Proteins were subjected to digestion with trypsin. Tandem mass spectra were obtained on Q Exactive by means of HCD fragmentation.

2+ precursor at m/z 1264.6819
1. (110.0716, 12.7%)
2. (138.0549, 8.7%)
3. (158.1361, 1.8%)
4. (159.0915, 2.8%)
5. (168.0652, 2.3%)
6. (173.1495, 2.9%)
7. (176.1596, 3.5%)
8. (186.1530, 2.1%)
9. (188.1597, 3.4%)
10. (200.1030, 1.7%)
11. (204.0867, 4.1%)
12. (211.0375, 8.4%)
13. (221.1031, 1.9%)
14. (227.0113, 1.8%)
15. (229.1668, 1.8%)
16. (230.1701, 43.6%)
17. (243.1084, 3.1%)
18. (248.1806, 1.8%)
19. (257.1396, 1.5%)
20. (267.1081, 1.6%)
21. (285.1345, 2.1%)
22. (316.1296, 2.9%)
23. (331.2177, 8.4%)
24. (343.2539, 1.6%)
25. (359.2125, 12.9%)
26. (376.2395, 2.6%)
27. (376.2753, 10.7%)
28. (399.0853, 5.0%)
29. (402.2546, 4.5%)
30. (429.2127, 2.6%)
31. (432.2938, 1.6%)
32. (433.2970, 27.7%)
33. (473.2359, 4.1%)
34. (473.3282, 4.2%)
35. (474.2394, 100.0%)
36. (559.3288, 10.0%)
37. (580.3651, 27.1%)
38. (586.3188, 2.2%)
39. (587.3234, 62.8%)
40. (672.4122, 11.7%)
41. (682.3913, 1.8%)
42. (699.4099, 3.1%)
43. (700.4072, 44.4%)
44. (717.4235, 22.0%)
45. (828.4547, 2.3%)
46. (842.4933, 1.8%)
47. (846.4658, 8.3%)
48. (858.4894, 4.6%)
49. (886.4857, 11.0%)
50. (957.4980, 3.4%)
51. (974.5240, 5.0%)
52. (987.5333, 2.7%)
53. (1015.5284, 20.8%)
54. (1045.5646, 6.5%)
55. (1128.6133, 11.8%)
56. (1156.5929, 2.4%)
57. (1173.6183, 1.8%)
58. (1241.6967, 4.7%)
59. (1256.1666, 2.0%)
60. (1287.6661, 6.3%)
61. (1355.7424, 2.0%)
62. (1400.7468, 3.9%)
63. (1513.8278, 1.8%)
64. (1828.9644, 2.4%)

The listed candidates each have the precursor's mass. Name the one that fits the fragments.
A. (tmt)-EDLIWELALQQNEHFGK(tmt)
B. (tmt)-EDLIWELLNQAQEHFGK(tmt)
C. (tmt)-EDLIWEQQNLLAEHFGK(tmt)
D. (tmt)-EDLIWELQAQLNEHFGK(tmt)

Answer: B ((tmt)-EDLIWELLNQAQEHFGK(tmt)). Matched ions (b and y): 15 for A, 21 for B, 13 for C and 15 for D.

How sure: high, 99%
Matched peaks:
immonium H 110.0716
immonium W 159.0915
internal QA 200.1030
whole tag 230.1701
internal NQ 243.1084
internal HF-CO 257.1396
internal EH 267.1081
internal HF 285.1345
internal WE 316.1296
a1 331.2177
b1 359.2125
y1 376.2753
internal IWE 429.2127
y2 433.2970
b2 474.2394
a3 559.3288
y3 580.3651
b3 587.3234
a4 672.4122
b4-H2O 682.3913
y4-H2O 699.4099
b4 700.4072
y4 717.4235
y5-H2O 828.4547
y5 846.4658
a5 858.4894
b5 886.4857
y6-NH3 957.4980
y6 974.5240
a6 987.5333
b6 1015.5284
y7 1045.5646
b7 1128.6133
y8-NH3 1156.5929
y8 1173.6183
b8 1241.6967
p-NH3 2+ 1256.1666
y9 1287.6661
b9 1355.7424
y10 1400.7468
y11 1513.8278
y13 1828.9644